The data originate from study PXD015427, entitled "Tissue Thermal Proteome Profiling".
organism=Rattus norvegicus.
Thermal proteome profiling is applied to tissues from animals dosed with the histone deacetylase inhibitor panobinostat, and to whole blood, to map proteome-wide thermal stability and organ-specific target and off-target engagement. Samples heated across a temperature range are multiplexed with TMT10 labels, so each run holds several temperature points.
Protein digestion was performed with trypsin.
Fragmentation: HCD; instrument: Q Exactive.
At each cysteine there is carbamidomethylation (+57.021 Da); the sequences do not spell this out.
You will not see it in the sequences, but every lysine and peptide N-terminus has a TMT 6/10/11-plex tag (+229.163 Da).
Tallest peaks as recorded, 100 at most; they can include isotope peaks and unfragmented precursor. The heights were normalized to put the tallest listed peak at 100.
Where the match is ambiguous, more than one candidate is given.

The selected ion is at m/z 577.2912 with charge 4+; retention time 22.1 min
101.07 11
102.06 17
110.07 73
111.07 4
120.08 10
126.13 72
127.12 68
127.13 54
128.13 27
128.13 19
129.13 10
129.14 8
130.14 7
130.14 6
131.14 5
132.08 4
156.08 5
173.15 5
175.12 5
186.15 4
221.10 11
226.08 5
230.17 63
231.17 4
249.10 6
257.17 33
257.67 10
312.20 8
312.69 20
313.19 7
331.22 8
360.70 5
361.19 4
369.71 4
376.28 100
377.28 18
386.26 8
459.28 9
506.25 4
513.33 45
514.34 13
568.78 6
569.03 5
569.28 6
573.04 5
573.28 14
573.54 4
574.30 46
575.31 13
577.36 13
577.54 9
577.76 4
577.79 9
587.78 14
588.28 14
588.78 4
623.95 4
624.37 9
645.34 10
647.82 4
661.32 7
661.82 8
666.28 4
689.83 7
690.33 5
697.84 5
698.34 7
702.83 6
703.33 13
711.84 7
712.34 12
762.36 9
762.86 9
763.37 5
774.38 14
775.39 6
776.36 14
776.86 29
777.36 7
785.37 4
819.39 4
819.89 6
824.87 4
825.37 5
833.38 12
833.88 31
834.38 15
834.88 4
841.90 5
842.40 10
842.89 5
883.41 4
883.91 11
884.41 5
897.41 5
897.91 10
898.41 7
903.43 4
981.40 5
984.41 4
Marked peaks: 101.07 [Imm-Q] | 102.06 [Imm-E] | 110.07 [Imm-H] | 111.07 [Imm-H iso1] | 120.08 [Imm-F] | 126.13 [reporter] | 127.12 [reporter] | 127.13 [reporter] | 128.13 [reporter] | 128.13 [reporter] | 129.13 [reporter] | 129.14 [reporter] | 130.14 [reporter] | 130.14 [reporter] | 131.14 [reporter] | 230.17 [tag ion] | 231.17 [tag ion iso1] | 257.17 [y2(2+)] | 257.67 [y2(2+) iso1] | 312.69 [y3-17(2+)] | 313.19 [y3-17(2+) iso1] | 331.22 [b1] | 369.71 [y4-17(2+)] | 376.28 [y1] | 377.28 [y1 iso1] | 459.28 [b2] | 513.33 [y2] | 514.34 [y2 iso1] | 573.04 [precursor-17(4+)] | 574.30 [b3] | 575.31 [b3 iso1] | 587.78 [b8(2+)] | 588.28 [b8(2+) iso1] | 588.78 [b8(2+) iso2] | 624.37 [y3-17] | 645.34 [b4] | 661.32 [b9(2+)] | 661.82 [b9(2+) iso1] | 702.83 [b10-18(2+)] | 711.84 [b10(2+)] | 712.34 [b10(2+) iso1] | 774.38 [b5] | 775.39 [b5 iso1] | 776.36 [b11(2+)] | 824.87 [b12-17(2+)] | 825.37 [b12-17(2+) iso1] | 833.38 [b12(2+)] | 897.41 [b13(2+)] | 897.91 [b13(2+) iso1] | 898.41 [b13(2+) iso2] | 903.43 [b6]
Match: TQDAEERDFTENQHK
Estimated probability: 99%
Modifications: only the fixed ones
Chemical formula: C91[13C]8H154N26[15N]2O35
Theoretical neutral mass: 2305.1340 Da
Matched intensity: 73%
Bonds covered: 13 of 14
Stretches of unproven order: R7-D8